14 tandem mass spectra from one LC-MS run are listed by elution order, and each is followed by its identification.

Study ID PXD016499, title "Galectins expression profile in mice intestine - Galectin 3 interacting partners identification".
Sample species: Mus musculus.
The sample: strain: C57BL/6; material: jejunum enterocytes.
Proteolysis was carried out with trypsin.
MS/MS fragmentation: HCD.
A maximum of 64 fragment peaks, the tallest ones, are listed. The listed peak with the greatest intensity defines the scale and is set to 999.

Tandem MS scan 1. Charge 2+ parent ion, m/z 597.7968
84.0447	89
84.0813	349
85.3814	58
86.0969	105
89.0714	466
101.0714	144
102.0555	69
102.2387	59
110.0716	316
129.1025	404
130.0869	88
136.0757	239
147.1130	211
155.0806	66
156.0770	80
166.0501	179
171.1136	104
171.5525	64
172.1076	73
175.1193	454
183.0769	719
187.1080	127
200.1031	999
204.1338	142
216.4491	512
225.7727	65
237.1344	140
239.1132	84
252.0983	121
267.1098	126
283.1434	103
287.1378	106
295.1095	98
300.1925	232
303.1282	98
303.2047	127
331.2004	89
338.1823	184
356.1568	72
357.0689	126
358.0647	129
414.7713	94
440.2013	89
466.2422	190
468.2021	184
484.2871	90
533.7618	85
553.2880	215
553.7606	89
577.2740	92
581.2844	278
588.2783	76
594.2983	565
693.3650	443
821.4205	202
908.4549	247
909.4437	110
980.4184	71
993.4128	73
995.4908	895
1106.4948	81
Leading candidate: AQSSQVQQYR (prob. 0.99)
Precursor error: +0.1 ppm; Explained intensity: 48%; Bond coverage: 8 of 9; Protein match: Myotubularin-related protein 11 (Mtmr11, Q3V1L6); Position in protein: 171-180; Precursor neutral mass: 1193.579 Da
Peaks accounted for: 175.1193 = y1 | 338.1823 = y2 | 466.2422 = y3 | 594.2983 = y4 | 693.3650 = y5 | 821.4205 = y6 | 908.4549 = y7 | 995.4908 = y8 | 200.1031 = b2 | 287.1378 = b3 | 577.2740 = y4-NH3 | 553.7606 = y9-NH3^2 | 183.0769 = b2-NH3 | 356.1568 = b4-H2O | 172.1076 = a2 | 303.1282 = internal QSS | 84.0447 = Q-NH3 immonium | 101.0714 = Q immonium | 136.0757 = Y immonium

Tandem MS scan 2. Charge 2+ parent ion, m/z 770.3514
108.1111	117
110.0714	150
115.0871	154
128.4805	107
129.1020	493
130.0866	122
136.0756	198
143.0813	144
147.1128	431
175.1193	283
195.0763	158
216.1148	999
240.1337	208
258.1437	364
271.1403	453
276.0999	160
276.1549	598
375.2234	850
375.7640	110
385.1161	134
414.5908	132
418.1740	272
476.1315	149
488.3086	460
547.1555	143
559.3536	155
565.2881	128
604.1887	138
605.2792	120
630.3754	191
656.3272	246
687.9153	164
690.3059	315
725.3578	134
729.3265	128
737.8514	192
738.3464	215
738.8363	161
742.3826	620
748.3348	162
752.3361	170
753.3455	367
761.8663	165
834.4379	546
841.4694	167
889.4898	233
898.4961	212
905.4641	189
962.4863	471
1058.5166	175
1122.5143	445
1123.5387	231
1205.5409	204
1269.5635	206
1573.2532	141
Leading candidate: AAQM(+15.99)C(+57.02)GAGM(+15.99)AAIVEK (prob. 0.99)
Precursor error: -0.6 ppm; Explained intensity: 51%; Bond coverage: 11 of 14; Protein match: Hexokinase HKDC1 (Hkdc1, Q91W97); Position in protein: 827-841; Precursor neutral mass: 1538.688 Da
Peaks accounted for: 147.1128 = y1 | 276.1549 = y2 | 375.2234 = y3 | 488.3086 = y4 | 630.3754 = y6 | 834.4379 = y8 | 905.4641 = y9 | 962.4863 = y10 | 1122.5143 = y11 | 1269.5635 = y12 | 143.0813 = b2 | 271.1403 = b3 | 418.1740 = b4 | 129.1020 = y1-H2O | 130.0866 = y1-NH3 | 258.1437 = y2-H2O | 898.4961 = y10-CH4SO | 690.3059 = y13-H2O^2 | 115.0871 = a2 | 738.3464 = precursor-CH4SO^2 | 276.0999 = internal QM(+15.99)

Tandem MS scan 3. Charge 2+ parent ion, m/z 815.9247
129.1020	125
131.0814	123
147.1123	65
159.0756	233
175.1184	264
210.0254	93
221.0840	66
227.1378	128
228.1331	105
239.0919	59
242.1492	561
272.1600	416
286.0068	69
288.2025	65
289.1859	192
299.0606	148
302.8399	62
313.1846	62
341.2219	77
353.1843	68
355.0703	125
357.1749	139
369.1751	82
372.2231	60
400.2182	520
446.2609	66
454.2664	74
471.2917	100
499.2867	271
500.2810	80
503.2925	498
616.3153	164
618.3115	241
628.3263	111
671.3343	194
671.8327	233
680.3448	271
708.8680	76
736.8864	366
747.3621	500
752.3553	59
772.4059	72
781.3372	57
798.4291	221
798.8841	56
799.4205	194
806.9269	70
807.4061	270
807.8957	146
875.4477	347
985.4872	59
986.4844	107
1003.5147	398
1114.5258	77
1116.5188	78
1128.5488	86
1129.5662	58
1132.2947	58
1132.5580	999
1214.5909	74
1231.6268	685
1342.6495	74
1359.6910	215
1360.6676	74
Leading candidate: SALQVEQKEDSQLR (prob. 0.99)
Precursor error: +1.6 ppm; Explained intensity: 70%; Bond coverage: 10 of 13; Protein match: Isoform 2 of Arf-GAP with SH3 domain, ANK repeat and PH domain-containing protein 2 (Asap2, Q7SIG6-2); Position in protein: 275-288; Precursor neutral mass: 1629.835 Da
Peaks accounted for: 175.1184 = y1 | 288.2025 = y2 | 503.2925 = y4 | 747.3621 = y6 | 1003.5147 = y8 | 1132.5580 = y9 | 1231.6268 = y10 | 616.3153 = y10^2 | 1359.6910 = y11 | 680.3448 = y11^2 | 736.8864 = y12^2 | 772.4059 = y13^2 | 159.0756 = b2 | 272.1600 = b3 | 400.2182 = b4 | 499.2867 = b5 | 628.3263 = b6 | 1128.5488 = b10 | 986.4844 = y8-NH3 | 1214.5909 = y10-NH3 | 1342.6495 = y11-NH3 | 671.3343 = y11-H2O^2 | 671.8327 = y11-NH3^2 | 131.0814 = a2 | 372.2231 = a4 | 471.2917 = a5 | 807.4061 = precursor-NH3^2 | 228.1331 = internal QV | 242.1492 = internal LQ | 313.1846 = internal ALQ | 357.1749 = internal QVE

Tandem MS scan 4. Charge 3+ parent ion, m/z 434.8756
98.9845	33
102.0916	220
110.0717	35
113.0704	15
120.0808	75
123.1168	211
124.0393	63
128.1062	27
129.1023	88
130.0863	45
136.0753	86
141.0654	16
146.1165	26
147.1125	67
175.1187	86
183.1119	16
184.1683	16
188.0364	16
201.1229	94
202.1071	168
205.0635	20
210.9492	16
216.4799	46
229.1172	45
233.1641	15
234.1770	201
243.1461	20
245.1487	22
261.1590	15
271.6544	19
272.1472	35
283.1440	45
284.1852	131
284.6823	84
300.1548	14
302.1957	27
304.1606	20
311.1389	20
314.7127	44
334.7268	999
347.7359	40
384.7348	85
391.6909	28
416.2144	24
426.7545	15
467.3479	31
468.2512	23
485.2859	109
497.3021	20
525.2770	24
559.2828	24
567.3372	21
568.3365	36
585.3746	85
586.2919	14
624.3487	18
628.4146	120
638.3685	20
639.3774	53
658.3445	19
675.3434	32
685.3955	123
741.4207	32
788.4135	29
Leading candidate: GM(+15.99)YFLDQKER (prob. 0.90)
Precursor error: -1.9 ppm; Explained intensity: 10%; Bond coverage: 5 of 9; Protein match: Unconventional myosin-VIIb (Myo7b, Q99MZ6); Position in protein: 1432-1441; Precursor neutral mass: 1301.605 Da
Peaks accounted for: 175.1187 = y1 | 304.1606 = y2 | 675.3434 = y5 | 468.2512 = y7^2 | 205.0635 = b2 | 271.6544 = y4-H2O^2 | 272.1472 = y4-NH3^2 | 141.0654 = b2-CH4SO | 120.0808 = F immonium | 136.0753 = Y immonium

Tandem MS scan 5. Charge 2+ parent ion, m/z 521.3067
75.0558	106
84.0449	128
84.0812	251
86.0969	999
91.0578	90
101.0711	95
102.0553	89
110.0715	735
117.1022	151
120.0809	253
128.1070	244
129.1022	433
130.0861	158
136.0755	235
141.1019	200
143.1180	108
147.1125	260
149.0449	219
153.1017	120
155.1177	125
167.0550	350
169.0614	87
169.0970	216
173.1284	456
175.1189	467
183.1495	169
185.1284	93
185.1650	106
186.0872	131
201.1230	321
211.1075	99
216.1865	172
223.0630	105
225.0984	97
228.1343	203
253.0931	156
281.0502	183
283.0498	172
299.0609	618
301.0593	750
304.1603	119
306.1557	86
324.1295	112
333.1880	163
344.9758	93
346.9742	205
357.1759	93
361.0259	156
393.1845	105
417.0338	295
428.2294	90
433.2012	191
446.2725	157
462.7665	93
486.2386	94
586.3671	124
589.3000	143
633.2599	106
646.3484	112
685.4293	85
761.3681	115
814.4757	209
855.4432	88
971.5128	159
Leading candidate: VQEVVQALR (prob. 0.99)
Precursor error: +1.0 ppm; Explained intensity: 20%; Bond coverage: 4 of 8; Protein match: Valine--tRNA ligase, mitochondrial (Vars2, Q3U2A8); Position in protein: 907-915; Precursor neutral mass: 1040.599 Da
Peaks accounted for: 175.1189 = y1 | 586.3671 = y5 | 685.4293 = y6 | 814.4757 = y7 | 228.1343 = b2 | 357.1759 = b3 | 462.7665 = y8-H2O^2 | 211.1075 = b2-NH3 | 84.0449 = E-H2O immonium | 86.0969 = L/I immonium | 101.0711 = Q immonium | 102.0553 = E immonium
Another precursor seems to contribute: VTPAHSPIDAEIGTR, 3+, precursor 521.94. Ions: 201.1230 = b2 | 333.1880 = y3 | 446.2725 = y4 | 646.3484 = y6 | 971.5128 = y9

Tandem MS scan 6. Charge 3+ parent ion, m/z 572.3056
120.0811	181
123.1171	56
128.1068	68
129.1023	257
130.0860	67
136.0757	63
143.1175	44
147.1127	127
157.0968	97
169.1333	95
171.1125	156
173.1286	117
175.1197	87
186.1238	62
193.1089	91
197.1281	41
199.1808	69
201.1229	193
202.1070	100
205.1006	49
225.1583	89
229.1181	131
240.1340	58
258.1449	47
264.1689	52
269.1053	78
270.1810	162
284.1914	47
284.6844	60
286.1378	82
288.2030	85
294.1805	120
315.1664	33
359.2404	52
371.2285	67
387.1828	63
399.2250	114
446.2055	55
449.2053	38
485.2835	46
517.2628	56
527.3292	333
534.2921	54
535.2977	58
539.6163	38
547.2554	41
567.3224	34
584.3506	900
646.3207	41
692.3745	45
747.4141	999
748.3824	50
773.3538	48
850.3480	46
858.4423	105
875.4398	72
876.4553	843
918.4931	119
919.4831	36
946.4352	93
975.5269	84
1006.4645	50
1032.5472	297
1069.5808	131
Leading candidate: VTMGKEPPHLMSIFK (prob. 0.90)
Precursor error: +0.2 ppm; Explained intensity: 17%; Bond coverage: 5 of 14; Protein match: Villin-1 (Vil1, Q62468); Position in protein: 479-493; Precursor neutral mass: 1713.895 Da
Peaks accounted for: 147.1127 = y1 | 294.1805 = y2 | 1069.5808 = y9 | 535.2977 = y9^2 | 692.3745 = y12^2 | 201.1229 = b2 | 646.3207 = b6 | 129.1023 = y1-H2O | 130.0860 = y1-NH3 | 173.1286 = a2 | 120.0811 = F immonium

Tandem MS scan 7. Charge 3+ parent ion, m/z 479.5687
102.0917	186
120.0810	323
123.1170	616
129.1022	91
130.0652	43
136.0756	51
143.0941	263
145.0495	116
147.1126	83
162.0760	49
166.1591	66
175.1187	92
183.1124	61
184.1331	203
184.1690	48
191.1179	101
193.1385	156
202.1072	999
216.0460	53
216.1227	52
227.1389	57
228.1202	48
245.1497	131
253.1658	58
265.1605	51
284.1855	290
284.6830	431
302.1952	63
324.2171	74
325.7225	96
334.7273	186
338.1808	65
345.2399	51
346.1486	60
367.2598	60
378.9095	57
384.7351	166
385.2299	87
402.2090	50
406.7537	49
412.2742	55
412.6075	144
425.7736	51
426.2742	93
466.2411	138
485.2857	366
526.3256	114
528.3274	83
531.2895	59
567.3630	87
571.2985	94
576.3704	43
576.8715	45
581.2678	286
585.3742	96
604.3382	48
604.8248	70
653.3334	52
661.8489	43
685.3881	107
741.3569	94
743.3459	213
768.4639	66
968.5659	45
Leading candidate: IRWDDGLDQYR (prob. 0.90)
Precursor error: -0.1 ppm; Explained intensity: 12%; Bond coverage: 6 of 10; Precursor neutral mass: 1435.684 Da
Peaks accounted for: 175.1187 = y1 | 338.1808 = y2 | 466.2411 = y3 | 581.2678 = y4 | 571.2985 = b4 | 743.3459 = b6 | 253.1658 = b2-NH3 | 136.0756 = Y immonium

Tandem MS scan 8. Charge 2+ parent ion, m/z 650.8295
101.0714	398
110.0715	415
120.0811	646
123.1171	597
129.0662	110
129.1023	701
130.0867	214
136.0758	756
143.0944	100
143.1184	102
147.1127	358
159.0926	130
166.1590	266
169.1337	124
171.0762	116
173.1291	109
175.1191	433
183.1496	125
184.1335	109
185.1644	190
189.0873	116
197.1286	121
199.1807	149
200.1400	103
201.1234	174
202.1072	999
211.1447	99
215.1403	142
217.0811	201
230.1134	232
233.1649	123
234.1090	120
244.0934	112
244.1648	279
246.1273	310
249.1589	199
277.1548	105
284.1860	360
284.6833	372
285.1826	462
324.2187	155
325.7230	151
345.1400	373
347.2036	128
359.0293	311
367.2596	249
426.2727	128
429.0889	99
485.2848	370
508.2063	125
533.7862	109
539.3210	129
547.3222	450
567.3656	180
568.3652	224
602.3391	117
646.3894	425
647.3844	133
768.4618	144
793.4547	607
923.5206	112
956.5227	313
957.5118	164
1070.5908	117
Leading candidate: TDQYFVSIATR (prob. 0.99)
Precursor error: -1.1 ppm; Explained intensity: 32%; Bond coverage: 7 of 10; Protein match: N-acetyltransferase domain-containing protein (Nat8f4, Q8CID2); Position in protein: 195-205; Precursor neutral mass: 1299.644 Da
Peaks accounted for: 175.1191 = y1 | 347.2036 = y3 | 547.3222 = y5 | 646.3894 = y6 | 793.4547 = y7 | 956.5227 = y8 | 217.0811 = b2 | 345.1400 = b3 | 508.2063 = b4 | 533.7862 = y9-H2O^2 | 189.0873 = a2 | 101.0714 = Q immonium | 120.0811 = F immonium | 136.0758 = Y immonium

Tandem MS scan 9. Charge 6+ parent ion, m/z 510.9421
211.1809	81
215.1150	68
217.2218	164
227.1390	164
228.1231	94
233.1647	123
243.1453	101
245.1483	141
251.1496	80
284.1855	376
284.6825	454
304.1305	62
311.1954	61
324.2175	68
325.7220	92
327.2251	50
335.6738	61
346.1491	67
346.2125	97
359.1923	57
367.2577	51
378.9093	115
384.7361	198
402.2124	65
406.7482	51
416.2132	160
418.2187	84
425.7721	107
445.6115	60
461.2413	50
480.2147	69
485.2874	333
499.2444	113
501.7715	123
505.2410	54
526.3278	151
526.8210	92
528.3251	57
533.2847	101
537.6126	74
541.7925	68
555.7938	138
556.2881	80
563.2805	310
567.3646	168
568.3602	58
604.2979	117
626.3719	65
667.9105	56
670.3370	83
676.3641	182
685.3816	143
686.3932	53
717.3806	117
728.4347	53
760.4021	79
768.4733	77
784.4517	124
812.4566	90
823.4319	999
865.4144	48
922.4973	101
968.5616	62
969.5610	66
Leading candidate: IHNDVDRFLINLGQGKETLNLHFNPR (prob. 0.90)
Precursor error: +1.2 ppm; Explained intensity: 13%; Bond coverage: 7 of 25; Protein match: Galectin-2 (Lgals2, Q9CQW5); Position in protein: 24-49; Precursor neutral mass: 3059.609 Da
Peaks accounted for: 533.2847 = y4 | 670.3370 = y5 | 335.6738 = y5^2 | 537.6126 = y14^3 | 251.1496 = b2 | 480.2147 = b4 | 499.2444 = b8^2 | 555.7938 = b9^2 | 676.3641 = y11-NH3^2 | 717.3806 = b12-NH3^2
Another precursor seems to contribute: VVFIFGPDK, 2+, precursor 511.29. Ions: 346.2125 = b3 | 359.1923 = y3 | 416.2132 = y4 | 563.2805 = y5 | 823.4319 = y7 | 922.4973 = y8

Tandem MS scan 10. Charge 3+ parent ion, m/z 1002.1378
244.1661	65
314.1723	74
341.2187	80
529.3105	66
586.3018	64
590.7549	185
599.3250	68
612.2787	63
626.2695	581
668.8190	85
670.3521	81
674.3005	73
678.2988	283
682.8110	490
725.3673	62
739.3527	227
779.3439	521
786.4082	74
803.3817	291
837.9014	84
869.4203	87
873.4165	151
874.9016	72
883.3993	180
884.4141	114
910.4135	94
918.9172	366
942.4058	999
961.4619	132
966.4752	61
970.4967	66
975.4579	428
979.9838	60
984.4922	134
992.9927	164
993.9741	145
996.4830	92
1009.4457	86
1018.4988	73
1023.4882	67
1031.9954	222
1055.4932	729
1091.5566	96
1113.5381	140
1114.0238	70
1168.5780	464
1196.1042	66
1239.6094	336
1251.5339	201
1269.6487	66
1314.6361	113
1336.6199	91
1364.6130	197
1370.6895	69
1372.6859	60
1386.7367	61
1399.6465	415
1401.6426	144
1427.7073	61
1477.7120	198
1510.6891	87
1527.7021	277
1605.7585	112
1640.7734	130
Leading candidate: HDDRLNEENGALLQC(+57.02)ALLYTSC(+57.02)AGQR (prob. 0.90)
Precursor error: -0.4 ppm; Explained intensity: 73%; Bond coverage: 11 of 25; Protein match: SEC24 homolog C, COPII coat complex component (Sec24c, G3X972); Position in protein: 797-822; Precursor neutral mass: 3003.392 Da
Peaks accounted for: 678.2988 = y6 | 779.3439 = y7 | 942.4058 = y8 | 1055.4932 = y9 | 1168.5780 = y10 | 1239.6094 = y11 | 1399.6465 = y12 | 1527.7021 = y13 | 1640.7734 = y14 | 590.7549 = b10^2 | 1251.5339 = b11 | 626.2695 = b11^2 | 1364.6130 = b12 | 682.8110 = b12^2 | 1477.7120 = b13 | 739.3527 = b13^2 | 1605.7585 = b14 | 803.3817 = b14^2 | 883.3993 = b15^2 | 918.9172 = b16^2 | 975.4579 = b17^2 | 1031.9954 = b18^2 | 1113.5381 = b19^2 | 1510.6891 = y13-NH3 | 674.3005 = b12-NH3^2 | 910.4135 = b16-NH3^2 | 1023.4882 = b18-NH3^2 | 1336.6199 = a12

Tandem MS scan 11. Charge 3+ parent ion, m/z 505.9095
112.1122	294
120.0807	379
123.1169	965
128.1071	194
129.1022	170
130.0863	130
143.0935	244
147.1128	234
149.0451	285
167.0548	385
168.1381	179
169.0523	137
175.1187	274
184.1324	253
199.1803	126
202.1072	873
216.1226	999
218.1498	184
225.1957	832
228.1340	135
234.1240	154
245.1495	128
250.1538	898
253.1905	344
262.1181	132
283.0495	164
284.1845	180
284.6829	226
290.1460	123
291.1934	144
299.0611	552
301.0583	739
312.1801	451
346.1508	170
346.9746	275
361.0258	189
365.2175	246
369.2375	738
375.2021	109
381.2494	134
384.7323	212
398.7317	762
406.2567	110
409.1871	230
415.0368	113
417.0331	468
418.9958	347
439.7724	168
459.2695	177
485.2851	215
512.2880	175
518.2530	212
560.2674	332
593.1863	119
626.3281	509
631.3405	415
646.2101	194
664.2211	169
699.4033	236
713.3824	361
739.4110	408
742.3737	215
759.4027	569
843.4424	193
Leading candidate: SC(+57.02)ETDALINFFAK (prob. 0.90)
Precursor error: -0.6 ppm; Explained intensity: 14%; Bond coverage: 8 of 12; Protein match: SEC24 homolog D, COPII coat complex component (Sec24d, Q6NXL1); Position in protein: 779-791; Precursor neutral mass: 1514.707 Da
Peaks accounted for: 147.1128 = y1 | 218.1498 = y2 | 365.2175 = y3 | 512.2880 = y4 | 626.3281 = y5 | 739.4110 = y6 | 593.1863 = b5 | 664.2211 = b6 | 129.1022 = y1-H2O | 130.0863 = y1-NH3 | 646.2101 = b6-H2O | 120.0807 = F immonium

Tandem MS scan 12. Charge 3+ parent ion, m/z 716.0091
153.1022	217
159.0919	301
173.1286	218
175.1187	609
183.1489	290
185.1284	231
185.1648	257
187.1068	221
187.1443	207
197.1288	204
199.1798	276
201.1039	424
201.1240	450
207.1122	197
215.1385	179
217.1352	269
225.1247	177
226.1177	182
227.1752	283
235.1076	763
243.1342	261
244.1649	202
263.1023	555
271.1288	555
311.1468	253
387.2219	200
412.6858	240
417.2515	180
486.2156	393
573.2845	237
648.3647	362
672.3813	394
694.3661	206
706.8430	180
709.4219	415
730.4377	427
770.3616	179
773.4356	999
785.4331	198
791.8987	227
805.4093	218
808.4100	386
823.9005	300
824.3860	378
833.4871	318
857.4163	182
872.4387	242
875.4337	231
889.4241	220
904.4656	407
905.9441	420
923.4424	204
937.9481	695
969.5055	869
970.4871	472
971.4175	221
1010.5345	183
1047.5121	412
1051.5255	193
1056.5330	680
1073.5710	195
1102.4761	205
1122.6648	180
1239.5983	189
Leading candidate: GDVPMTEIDHFMPLLM(+15.99)QR (prob. 0.90)
Precursor error: -0.1 ppm; Explained intensity: 21%; Bond coverage: 7 of 17; Protein match: AP-1 complex subunit mu-2 (Ap1m2, Q9WVP1); Position in protein: 23-40; Precursor neutral mass: 2145.005 Da
Peaks accounted for: 175.1187 = y1 | 773.4356 = y6 | 387.2219 = y6^2 | 904.4656 = y7 | 1051.5255 = y8 | 823.9005 = y13^2 | 889.4241 = y14^2 | 937.9481 = y15^2 | 791.8987 = y13-CH4SO^2 | 905.9441 = y15-CH4SO^2

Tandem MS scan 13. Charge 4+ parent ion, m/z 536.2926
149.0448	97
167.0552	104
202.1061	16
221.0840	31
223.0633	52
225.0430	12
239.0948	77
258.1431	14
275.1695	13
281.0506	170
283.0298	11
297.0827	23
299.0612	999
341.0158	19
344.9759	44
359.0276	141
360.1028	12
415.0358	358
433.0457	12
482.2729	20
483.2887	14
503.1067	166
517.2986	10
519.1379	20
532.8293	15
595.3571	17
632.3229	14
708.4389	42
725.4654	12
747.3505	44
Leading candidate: RLPDLIKEVLSMDDEIQK (prob. 0.90)
Precursor error: +0.5 ppm; Explained intensity: 8%; Bond coverage: 9 of 17; Protein match: Glutamine--fructose-6-phosphate aminotransferase [isomerizing] 1 (Gfpt1, P47856); Position in protein: 528-545; Precursor neutral mass: 2141.141 Da
Peaks accounted for: 275.1695 = y2 | 517.2986 = y4 | 632.3229 = y5 | 747.3505 = y6 | 482.2729 = b4 | 595.3571 = b5 | 708.4389 = b6 | 483.2887 = b8^2 | 532.8293 = b9^2 | 258.1431 = y2-NH3

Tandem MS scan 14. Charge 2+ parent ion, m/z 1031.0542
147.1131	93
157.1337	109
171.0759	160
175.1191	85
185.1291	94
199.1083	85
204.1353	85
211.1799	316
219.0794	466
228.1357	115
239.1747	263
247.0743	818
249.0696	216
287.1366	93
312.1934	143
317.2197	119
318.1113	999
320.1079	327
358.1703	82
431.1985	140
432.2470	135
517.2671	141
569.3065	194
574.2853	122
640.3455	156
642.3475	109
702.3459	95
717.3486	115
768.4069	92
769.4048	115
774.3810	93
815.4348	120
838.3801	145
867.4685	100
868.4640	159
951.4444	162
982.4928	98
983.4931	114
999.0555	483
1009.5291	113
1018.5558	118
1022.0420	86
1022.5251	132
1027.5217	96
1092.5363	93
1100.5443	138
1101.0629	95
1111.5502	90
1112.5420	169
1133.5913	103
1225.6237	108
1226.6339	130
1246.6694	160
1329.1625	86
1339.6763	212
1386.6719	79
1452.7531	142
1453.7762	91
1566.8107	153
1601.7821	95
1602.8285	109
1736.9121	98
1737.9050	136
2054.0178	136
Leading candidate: TPLFDQIIDM(+15.99)LRVEQVK (prob. 0.90)
Precursor error: -1.8 ppm; Explained intensity: 18%; Bond coverage: 9 of 16; Protein match: Delta-1-pyrroline-5-carboxylate synthase (Aldh18a1, Q9Z110); Position in protein: 627-643; Precursor neutral mass: 2060.094 Da
Peaks accounted for: 147.1131 = y1 | 1018.5558 = y8 | 1133.5913 = y9 | 1246.6694 = y10 | 1602.8285 = y13 | 199.1083 = b2 | 312.1934 = b3 | 574.2853 = b5 | 702.3459 = b6 | 815.4348 = b7 | 999.0555 = precursor-CH4SO^2 | 1022.0420 = precursor-H2O^2 | 1022.5251 = precursor-NH3^2